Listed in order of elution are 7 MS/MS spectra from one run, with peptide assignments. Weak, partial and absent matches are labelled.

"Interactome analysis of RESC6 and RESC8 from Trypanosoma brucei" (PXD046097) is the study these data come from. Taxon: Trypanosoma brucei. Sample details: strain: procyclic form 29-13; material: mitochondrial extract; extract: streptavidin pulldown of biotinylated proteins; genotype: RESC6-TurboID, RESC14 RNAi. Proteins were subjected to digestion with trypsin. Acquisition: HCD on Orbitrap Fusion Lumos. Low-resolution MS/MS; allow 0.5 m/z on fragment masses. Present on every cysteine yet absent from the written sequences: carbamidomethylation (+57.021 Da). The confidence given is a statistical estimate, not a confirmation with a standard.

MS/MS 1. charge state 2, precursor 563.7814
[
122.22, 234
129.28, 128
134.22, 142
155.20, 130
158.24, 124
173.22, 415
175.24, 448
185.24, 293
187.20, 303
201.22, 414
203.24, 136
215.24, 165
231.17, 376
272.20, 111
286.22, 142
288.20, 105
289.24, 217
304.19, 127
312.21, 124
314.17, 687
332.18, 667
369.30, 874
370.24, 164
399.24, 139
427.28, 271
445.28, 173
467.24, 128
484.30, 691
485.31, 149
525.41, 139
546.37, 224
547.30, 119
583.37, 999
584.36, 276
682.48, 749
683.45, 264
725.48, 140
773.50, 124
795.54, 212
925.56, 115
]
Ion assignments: 175.24 is y1, 312.21 is y2, 369.30 is y3, 484.30 is y4, 583.37 is y5, 682.48 is y6, 795.54 is y7, 231.17 is b2, 332.18 is b3, 445.28 is b4, 467.24 is y4-NH3, 314.17 is b3-H2O, 427.28 is b4-H2O, 203.24 is a2, 304.19 is a3, 370.24 is y3 iso1, 485.31 is y4 iso1, 584.36 is y5 iso1, 683.45 is y6 iso1
Proposed peptide: DDTLVVN(+0.98)GHR (firm, 98%)
Molecular formula: C46H75N15O18

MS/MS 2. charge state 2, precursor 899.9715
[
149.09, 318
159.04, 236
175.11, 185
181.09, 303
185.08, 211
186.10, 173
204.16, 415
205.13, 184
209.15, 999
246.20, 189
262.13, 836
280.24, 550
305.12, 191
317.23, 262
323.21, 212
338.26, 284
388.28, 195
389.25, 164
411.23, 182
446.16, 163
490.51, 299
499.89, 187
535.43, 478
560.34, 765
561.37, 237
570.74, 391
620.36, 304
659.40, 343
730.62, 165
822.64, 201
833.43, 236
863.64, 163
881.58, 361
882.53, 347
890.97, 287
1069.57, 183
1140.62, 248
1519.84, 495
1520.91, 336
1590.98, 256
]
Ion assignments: 204.16 is y2, 317.23 is y3, 388.28 is y4, 560.34 is y6, 659.40 is y7, 730.62 is y8, 1519.84 is y17, 1590.98 is y18, 209.15 is b2, 280.24 is b3, 499.89 is b11²⁺, 1069.57 is b12, 535.43 is b12²⁺, 1140.62 is b13, 570.74 is b13²⁺, 620.36 is b14²⁺, 822.64 is y19-H2O²⁺, 262.13 is b3-H2O, 446.16 is b5-H2O, 181.09 is a2, 890.97 is p-H2O²⁺, 561.37 is y6 iso1, 1520.91 is y17 iso1
Proposed peptide: HAAPSTTSSSAAAVATALGK (good, 90%)
Molecular formula: C75H127N23O28

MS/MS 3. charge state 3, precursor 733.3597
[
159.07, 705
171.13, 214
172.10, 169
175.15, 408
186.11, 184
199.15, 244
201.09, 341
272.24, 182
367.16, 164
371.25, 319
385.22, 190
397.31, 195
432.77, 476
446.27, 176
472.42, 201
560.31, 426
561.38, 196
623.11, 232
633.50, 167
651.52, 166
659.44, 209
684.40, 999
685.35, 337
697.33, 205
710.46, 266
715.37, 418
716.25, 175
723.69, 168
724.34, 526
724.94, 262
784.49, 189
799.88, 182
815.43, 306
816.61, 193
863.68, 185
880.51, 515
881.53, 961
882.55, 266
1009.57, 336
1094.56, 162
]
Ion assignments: 175.15 is y1, 272.24 is y2, 371.25 is y3, 186.11 is y3²⁺, 684.40 is y6, 815.43 is y7, 1009.57 is y9, 799.88 is y15²⁺, 863.68 is y17²⁺, 472.42 is b4, 201.09 is a2, 685.35 is y6 iso1, 816.61 is y7 iso1
Proposed peptide: DLKDGATSTGEIGHMPTDVPR at M+1 (firm, 99%)
Molecular formula: C91H149N27O34S

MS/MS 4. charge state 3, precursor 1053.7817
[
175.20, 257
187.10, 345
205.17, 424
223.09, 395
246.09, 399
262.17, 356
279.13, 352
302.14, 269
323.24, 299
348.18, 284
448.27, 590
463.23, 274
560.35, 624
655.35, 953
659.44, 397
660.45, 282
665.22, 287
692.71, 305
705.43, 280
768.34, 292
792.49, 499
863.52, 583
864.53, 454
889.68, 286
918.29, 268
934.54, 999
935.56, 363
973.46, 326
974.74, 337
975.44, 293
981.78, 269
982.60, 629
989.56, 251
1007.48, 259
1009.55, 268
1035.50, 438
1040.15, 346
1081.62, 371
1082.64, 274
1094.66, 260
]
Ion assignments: 262.17 is y2, 448.27 is y4, 705.43 is y7, 792.49 is y8, 863.52 is y9, 934.54 is y10, 1081.62 is y11, 187.10 is b2, 302.14 is b3, 655.35 is b6, 768.34 is b7, 918.29 is b16²⁺, 975.44 is b17²⁺, 1040.15 is b18²⁺, 935.56 is y10 iso1, 1082.64 is y11 iso1
Proposed peptide: DADESHLKDN(+0.98)GYEEDDDEFAASSAVSVDK (tentative, 50%); or DADESHLKDNGYEEDDDEFAASSAVSVDK at M+1 (tentative, 40%)
Either deamidation, or the instrument picked a heavier isotope.

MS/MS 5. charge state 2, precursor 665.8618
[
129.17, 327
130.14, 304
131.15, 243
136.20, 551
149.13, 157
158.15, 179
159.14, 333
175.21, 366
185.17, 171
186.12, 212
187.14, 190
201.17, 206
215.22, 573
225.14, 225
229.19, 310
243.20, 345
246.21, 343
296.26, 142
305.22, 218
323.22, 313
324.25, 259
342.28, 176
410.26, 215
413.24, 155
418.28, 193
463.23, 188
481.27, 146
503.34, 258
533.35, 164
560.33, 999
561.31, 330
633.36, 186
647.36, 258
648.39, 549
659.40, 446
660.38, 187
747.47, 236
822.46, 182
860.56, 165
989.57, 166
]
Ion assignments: 418.28 is y4, 533.35 is y5, 648.39 is y6, 747.47 is y7, 860.56 is y8, 989.57 is y9, 243.20 is b2, 342.28 is b3, 129.17 is y1-H2O, 201.17 is y2-NH3, 225.14 is b2-H2O, 215.22 is a2
Proposed peptide: EIVELVN(+0.98)DTVAK (firm, 98%)
Molecular formula: C58H99N13O22

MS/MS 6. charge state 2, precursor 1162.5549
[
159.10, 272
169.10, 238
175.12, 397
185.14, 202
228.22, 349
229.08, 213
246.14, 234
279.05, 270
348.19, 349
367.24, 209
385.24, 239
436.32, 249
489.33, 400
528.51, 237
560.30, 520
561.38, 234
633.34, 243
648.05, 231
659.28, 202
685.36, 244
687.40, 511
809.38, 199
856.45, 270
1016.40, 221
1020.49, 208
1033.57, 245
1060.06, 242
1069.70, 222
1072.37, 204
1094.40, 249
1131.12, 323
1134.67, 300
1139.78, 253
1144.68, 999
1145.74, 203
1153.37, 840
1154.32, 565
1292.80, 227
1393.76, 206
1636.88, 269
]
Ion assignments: 175.12 is y1, 246.14 is y2, 489.33 is y5, 1020.49 is y10, 1636.88 is y16, 228.22 is b2, 687.40 is b6, 856.45 is b8-NH3, 1153.37 is p-H2O²⁺
Proposed peptide: RAACIDSVTESISEAEDATAAR at M+1 (good, 90%)
Molecular formula: C92H155N29O39S

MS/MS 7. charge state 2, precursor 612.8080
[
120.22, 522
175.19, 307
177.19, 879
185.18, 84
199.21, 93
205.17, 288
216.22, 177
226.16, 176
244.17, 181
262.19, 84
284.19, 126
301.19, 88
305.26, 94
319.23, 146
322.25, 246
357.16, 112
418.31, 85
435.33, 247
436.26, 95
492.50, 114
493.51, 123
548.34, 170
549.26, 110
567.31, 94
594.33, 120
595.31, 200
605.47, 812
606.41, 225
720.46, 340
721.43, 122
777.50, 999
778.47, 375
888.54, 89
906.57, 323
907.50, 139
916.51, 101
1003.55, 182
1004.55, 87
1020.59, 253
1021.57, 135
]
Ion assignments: 175.19 is y1, 322.25 is y2, 435.33 is y3, 548.34 is y4, 605.47 is y5, 720.46 is y6, 777.50 is y7, 906.57 is y8, 1020.59 is y9, 205.17 is b2, 319.23 is b3, 305.26 is y2-NH3, 418.31 is y3-NH3, 888.54 is y8-H2O, 1003.55 is y9-NH3, 301.19 is b3-H2O, 177.19 is a2, 120.22 is immonium F, 436.26 is y3 iso1, 606.41 is y5 iso1, 721.43 is y6 iso1, 778.47 is y7 iso1, 907.50 is y8 iso1, 1004.55 is y9-NH3 iso1, 1021.57 is y9 iso1
Proposed peptide: GFNEGN(+0.98)GLLFR (good, 90%)
Molecular formula: C55H81N15O17